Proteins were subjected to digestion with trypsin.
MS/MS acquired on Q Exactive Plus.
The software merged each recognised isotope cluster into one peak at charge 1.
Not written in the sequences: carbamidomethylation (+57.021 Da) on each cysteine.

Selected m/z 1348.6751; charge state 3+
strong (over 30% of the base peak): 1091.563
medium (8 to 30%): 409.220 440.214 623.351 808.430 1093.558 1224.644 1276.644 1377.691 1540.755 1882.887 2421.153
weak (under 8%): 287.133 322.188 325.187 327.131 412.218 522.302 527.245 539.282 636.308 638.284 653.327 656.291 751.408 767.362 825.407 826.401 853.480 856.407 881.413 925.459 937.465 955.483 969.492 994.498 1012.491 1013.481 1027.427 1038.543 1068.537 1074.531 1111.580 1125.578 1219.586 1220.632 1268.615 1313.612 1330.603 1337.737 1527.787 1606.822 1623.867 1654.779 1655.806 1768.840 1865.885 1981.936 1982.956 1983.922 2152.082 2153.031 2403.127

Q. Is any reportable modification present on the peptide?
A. None to report.

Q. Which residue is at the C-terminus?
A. The residue is arginine (R).

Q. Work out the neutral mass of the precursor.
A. First m/z − 1.00728, then × 3: 4043.003 Da.

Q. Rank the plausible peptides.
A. LVSPVQDSELGVLTANPGDGLVNNNYTGQPWGQTLSFR [0.99]

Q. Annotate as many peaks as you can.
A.
ion	m/z
internal TAN	287.133
y2	322.188
internal PVQ	325.187
internal PGDG	327.131
y3	409.220
internal SPVQ	412.218
internal PVQD	440.214
y4	522.302
internal PVQDS	527.245
internal PGDGLV	539.282
y5	623.351
internal PVQDSE	656.291
y6	751.408
y7	808.430
b9-H2O	937.465
b9	955.483
y8	994.498
y9-NH3	1074.531
y9	1091.563
b11	1125.578
b12	1224.644
y11	1276.644
b13	1337.737
y12	1377.691
y13	1540.755
b16-NH3	1606.822
b16	1623.867
y14	1654.779
y15	1768.840
y16	1882.887
y17	1981.936
y19	2152.082
y22-H2O	2403.127
y22	2421.153

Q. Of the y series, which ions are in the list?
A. y2, y3, y4, y5, y6, y7, y8, y9, y11, y12, y13, y14, y15, y16, y17, y19 and y22.

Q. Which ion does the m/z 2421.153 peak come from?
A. The ion observed at m/z 2421.153 is y22. It represents the last 22 residues (PGDGLVNNNYTGQPWGQTLSFR), charge 1+.

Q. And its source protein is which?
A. Uncharacterized protein (NVIE_026590, A0A060HNA2), residues 429 to 466.

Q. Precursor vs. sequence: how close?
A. Calculated m/z 1348.6748 implies an error of +0.2 ppm.